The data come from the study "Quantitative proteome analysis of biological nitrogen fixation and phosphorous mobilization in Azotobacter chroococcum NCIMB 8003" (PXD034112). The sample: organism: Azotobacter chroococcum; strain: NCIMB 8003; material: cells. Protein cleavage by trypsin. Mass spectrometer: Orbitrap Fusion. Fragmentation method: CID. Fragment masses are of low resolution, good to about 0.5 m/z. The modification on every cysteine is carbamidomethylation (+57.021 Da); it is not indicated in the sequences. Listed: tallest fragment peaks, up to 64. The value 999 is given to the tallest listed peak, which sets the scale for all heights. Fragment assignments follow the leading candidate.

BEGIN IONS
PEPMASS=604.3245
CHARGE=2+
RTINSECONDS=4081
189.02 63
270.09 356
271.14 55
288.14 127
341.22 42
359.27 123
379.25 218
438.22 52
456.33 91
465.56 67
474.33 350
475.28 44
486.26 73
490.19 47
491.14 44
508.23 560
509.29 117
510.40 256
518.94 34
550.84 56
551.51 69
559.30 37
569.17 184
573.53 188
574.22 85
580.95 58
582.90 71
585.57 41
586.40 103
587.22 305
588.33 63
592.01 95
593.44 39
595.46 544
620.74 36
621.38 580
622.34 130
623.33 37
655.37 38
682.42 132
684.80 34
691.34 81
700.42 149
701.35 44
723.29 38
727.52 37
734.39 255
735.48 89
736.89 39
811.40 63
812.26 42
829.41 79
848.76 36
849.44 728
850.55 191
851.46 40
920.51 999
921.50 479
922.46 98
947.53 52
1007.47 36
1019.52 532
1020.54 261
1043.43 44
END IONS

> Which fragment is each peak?
379.25: y3, 508.23: y4, 621.38: y5, 734.39: y6, 849.44: y7, 920.51: y8, 1019.52: y9, 510.40: y9 2+, 189.02: b2, 288.14: b3, 359.27: b4, 474.33: b5, 587.22: b6, 700.42: b7, 829.41: b8, 490.19: y4-H2O, 270.09: b3-H2O, 341.22: b4-H2O, 682.42: b7-H2O, 811.40: b8-H2O, 1043.43: b10-H2O, 559.30: a6, 595.46: precursor-H2O 2+, 475.28: b5 isotope, 509.29: y4 isotope, 588.33: b6 isotope, 622.34: y5 isotope, 701.35: b7 isotope, 735.48: y6 isotope, 812.26: b8-H2O isotope, 850.55: y7 isotope, 921.50: y8 isotope, 1020.54: y9 isotope

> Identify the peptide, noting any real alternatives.
1. TSVADIIETMK [99%]

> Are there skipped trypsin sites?
There are none.

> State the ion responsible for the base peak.
Peak at m/z 920.51, assigned y8: the last 8 residues (ADIIETMK), charge 1+.

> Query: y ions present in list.
y3, y4, y5, y6, y7, y8 and y9.

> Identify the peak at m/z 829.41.
It is b8 at m/z 829.41: the first 8 residues (TSVADIIE), charge 1+.